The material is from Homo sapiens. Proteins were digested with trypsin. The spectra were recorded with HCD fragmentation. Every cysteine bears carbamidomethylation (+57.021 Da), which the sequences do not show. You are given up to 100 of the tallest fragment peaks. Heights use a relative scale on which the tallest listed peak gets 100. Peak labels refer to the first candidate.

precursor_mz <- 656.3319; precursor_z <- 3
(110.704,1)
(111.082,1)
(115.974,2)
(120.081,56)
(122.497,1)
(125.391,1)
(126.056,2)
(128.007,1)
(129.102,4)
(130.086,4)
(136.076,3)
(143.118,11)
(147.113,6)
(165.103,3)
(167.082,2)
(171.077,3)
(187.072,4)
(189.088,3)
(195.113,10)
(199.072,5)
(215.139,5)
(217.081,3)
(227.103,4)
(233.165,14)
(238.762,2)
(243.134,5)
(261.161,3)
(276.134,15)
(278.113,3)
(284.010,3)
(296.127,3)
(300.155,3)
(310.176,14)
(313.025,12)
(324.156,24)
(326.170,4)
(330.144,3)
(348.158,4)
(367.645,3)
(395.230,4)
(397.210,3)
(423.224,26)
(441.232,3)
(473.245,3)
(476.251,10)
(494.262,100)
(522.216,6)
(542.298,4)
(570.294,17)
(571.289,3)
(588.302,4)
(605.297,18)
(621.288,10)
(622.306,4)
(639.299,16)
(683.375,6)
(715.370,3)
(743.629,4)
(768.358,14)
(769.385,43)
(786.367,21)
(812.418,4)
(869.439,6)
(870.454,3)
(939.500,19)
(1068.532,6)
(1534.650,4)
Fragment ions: Imm-F at 120.081, y1-H2O at 129.102, y1-NH3 at 130.086, Imm-Y at 136.076, y1 at 147.113, internal EG at 187.072, a2 at 189.088, internal PP at 195.113, b2-H2O at 199.072, internal IE-CO at 215.139, b2 at 217.081, internal PE at 227.103, internal FI-CO at 233.165, internal IE at 243.134, internal FI at 261.161, internal FQ at 276.134, b3-H2O at 296.127, internal IEG at 300.155, y2 at 310.176, internal PPE at 324.156, internal PEV at 326.170, internal PSY-H2O at 330.144, internal PSY at 348.158, y3 at 397.210, internal PPEV at 423.224, y4-H2O at 476.251, y4 at 494.262, b5-H2O at 522.216, internal PPEVF at 570.294, y5-NH3 at 605.297, b6-H2O at 621.288, b6 at 639.299, internal PPEVFI at 683.375, internal PEVFIE at 715.370, b7-H2O at 768.358, y6 at 769.385, b7 at 786.367, y8 at 939.500, y9 at 1068.532
Putative peptide: ESPPEVFIEGIFQPSYK (prob. 0.99)
Mods: none
Chemical formula: C93H135N19O28
Precursor mass error: +0.7 ppm
Share of listed intensity explained: 84%
Cleavages seen: 10 of 16
From protein: Zinc finger FYVE domain-containing protein 26 (ZFYVE26, Q68DK2)
Residues: 2197-2213
Observed mass: 1965.974 Da